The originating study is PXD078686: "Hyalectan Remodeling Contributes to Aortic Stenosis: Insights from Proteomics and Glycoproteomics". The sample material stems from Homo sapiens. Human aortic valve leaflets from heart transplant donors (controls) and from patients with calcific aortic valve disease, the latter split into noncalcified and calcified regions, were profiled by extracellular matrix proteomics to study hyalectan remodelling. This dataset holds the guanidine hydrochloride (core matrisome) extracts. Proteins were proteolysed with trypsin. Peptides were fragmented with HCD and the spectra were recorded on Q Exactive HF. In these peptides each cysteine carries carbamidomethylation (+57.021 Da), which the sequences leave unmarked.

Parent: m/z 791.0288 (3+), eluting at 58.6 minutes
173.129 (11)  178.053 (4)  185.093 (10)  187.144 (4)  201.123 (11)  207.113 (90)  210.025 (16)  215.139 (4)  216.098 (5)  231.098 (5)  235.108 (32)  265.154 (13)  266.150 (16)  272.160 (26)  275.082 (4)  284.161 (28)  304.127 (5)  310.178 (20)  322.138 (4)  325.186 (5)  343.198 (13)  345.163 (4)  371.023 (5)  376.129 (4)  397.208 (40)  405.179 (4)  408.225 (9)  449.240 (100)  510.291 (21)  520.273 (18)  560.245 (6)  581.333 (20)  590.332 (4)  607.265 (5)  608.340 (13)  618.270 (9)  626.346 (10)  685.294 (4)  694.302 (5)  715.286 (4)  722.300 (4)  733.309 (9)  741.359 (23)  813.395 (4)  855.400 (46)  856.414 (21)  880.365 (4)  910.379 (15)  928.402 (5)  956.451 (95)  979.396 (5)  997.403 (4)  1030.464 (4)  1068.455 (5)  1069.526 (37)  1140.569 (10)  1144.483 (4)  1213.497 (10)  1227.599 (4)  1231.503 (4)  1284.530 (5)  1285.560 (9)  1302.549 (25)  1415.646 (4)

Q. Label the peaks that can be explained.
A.
* 173.129 = internal LS-CO
* 187.144 = internal IT-CO
* 201.123 = internal LS
* 207.113 = a2
* 215.139 = internal IT
* 216.098 = internal TN
* 235.108 = b2
* 272.160 = internal SAI
* 275.082 = internal NC
* 304.127 = b3-H2O
* 310.178 = y2
* 322.138 = b3
* 376.129 = internal TNC
* 397.208 = y3
* 405.179 = b4-H2O
* 510.291 = y4
* 581.333 = y5
* 607.265 = b11-H2O^2
* 685.294 = b6
* 741.359 = y6
* 855.400 = y7
* 910.379 = b8-H2O
* 928.402 = b8
* 956.451 = y8
* 1069.526 = y9
* 1140.569 = y10
* 1144.483 = b10
* 1213.497 = b11-H2O
* 1227.599 = y11
* 1231.503 = b11
* 1284.530 = b12-H2O
* 1302.549 = b12
* 1415.646 = b13

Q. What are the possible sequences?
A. SFSTFDKDTDSAITNCALSYK
Confidence in the match: 99%

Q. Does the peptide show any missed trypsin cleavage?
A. The chain stayed uncut after K7, which makes 1.